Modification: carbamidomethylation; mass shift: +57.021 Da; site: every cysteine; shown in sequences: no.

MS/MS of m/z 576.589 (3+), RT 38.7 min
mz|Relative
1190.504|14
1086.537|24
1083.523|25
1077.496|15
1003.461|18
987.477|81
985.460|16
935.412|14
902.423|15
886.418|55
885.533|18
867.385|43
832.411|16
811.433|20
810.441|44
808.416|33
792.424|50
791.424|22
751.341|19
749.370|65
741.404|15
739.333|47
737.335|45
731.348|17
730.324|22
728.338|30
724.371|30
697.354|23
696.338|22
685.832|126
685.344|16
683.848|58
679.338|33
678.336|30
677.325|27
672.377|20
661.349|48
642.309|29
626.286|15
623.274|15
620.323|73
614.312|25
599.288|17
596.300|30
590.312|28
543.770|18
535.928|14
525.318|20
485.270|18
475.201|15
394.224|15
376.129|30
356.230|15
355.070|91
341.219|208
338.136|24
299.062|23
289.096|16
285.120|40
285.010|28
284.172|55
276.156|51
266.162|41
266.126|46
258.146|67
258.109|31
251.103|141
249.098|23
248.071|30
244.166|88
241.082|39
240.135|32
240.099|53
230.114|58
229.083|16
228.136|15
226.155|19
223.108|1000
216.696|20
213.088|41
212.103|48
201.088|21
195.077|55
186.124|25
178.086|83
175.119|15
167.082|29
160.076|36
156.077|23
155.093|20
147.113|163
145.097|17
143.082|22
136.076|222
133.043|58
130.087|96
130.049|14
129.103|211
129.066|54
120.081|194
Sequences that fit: no reliable match

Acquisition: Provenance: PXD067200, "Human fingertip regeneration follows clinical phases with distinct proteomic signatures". The biological source of the sample is Homo sapiens. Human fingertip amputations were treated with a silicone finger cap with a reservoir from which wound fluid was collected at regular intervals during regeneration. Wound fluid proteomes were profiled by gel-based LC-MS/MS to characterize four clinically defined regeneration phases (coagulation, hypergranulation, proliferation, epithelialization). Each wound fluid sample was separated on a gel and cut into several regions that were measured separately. Conditions of this sample: material: wound fluid; clinical group: fingertip amputation wound; treatment: silicone finger cap. The peptides result from digestion with trypsin. Instrument of acquisition: Q Exactive HF.